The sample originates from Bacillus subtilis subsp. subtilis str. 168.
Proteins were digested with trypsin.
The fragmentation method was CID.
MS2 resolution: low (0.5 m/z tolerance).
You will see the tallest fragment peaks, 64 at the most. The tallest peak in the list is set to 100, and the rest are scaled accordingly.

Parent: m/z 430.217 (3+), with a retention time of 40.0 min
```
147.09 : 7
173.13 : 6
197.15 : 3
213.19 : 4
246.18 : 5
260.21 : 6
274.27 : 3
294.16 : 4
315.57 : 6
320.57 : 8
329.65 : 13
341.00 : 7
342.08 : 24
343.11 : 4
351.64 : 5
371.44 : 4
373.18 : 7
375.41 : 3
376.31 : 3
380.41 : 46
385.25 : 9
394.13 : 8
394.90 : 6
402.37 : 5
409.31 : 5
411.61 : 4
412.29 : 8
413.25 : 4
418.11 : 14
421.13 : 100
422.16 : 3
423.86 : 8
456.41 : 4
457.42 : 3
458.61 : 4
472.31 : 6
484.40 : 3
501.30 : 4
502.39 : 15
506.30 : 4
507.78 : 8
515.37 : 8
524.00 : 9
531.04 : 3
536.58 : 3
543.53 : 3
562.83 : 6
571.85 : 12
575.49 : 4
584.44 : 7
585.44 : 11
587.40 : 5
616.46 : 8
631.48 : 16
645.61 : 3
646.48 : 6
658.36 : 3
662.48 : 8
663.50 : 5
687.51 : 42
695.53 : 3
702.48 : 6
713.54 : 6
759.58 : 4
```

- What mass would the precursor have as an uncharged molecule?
  It is 1287.629 Da, since (m/z − 1.00728) × 3 gives that value.

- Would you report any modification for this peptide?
  No modification to report.

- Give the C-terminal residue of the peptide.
  K (lysine).

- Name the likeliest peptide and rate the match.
  GREEDAEEIIK (99%)

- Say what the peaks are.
  147.09 y1+, 197.15 b2-NH3+, 260.21 y2+, 294.16 b5++, 329.65 b6++, 385.25 b7-H2O++, 394.13 b7++, 409.31 y7++, 472.31 b4+, 502.39 y4+, 515.37 b9++, 571.85 b10++, 631.48 y5+, 658.36 b6+, 702.48 y6+

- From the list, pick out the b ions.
  b4, b5, b6, b7, b9 and b10.

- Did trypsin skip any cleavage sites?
  1; cleavage was missed after R2.

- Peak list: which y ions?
  y1, y2, y4, y5, y6 and y7.